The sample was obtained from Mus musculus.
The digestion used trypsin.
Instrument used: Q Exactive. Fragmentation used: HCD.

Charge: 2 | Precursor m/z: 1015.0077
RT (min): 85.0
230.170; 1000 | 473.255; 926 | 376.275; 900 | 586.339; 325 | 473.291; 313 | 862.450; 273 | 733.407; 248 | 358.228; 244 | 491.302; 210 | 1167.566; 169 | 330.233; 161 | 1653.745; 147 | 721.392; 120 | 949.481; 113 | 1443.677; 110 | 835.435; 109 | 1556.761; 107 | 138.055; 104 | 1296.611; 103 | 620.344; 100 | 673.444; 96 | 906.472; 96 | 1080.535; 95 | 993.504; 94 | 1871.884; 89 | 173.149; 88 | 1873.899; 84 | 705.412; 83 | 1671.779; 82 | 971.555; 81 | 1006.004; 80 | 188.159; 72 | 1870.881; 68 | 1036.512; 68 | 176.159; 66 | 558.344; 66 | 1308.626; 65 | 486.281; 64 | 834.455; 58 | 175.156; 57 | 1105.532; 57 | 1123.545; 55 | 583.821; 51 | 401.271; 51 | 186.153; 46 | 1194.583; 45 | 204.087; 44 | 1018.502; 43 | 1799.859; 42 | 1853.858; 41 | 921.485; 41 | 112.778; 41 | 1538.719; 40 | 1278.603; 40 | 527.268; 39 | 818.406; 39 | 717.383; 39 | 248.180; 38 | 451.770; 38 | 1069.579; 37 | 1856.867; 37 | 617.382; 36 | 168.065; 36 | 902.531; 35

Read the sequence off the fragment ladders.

From precursor m/z 1015.0077 and charge 2+, the neutral mass comes to 2028.001 Da.

The y-ion series, read from the C-terminus, with a start of 19.018 (water plus a proton):
y1 376.275: +357.257 = K(+229.16)
y2 491.302: +115.027 = D
y3 620.344: +129.042 = E
y4 721.392: +101.048 = T
y5 835.435: +114.043 = N
y6 906.472: +71.037 = A
y7 993.504: +87.032 = S
y8 1080.535: +87.031 = S
y9 1167.566: +87.031 = S
y10 1296.611: +129.045 = E
y11 1443.677: +147.066 = F
y12 1556.761: +113.084 = L/I
y13 1671.779: +115.018 = D
Between the last y ion and the whole peptide (MH+): 357.23 = Q with the terminal +229.16

b ions: N-terminus first, starting mass one proton (1.007):
b1 358.228: +357.221 = Q with the terminal +229.16
b2 473.255: +115.027 = D
b3 586.339: +113.084 = L/I
b4 733.407: +147.068 = F
b5 862.450: +129.043 = E
b6 949.481: +87.031 = S
b7 1036.512: +87.031 = S
b8 1123.545: +87.033 = S
b9 1194.583: +71.038 = A
b10 1308.626: +114.043 = N
b12 1538.719: +230.093 = possibly E + T, or M + V (order not shown)
b13 1653.745: +115.026 = D
From the last b ion to the whole peptide (MH+ - H2O): 357.25 = K(+229.16)

The peptide in the match is (tmt)-QDLFESSSANTEDK(tmt), at 2028.005 Da by calculation. The mass differences alone cannot distinguish L from I.

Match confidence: 0.99
Interpreted peaks:
230.170	intact tag
330.233	a1
358.228	b1
376.275	y1
473.255	b2
473.291	y2-H2O
491.302	y2
558.344	a3
586.339	b3
620.344	y3
705.412	a4
721.392	y4
733.407	b4
818.406	y5-NH3
834.455	a5
835.435	y5
862.450	b5
906.472	y6
921.485	a6
949.481	b6
993.504	y7
1006.004	p-H2O++
1018.502	b7-H2O
1036.512	b7
1080.535	y8
1105.532	b8-H2O
1123.545	b8
1167.566	y9
1194.583	b9
1278.603	y10-H2O
1296.611	y10
1308.626	b10
1443.677	y11
1538.719	b12
1556.761	y12
1653.745	b13
1671.779	y13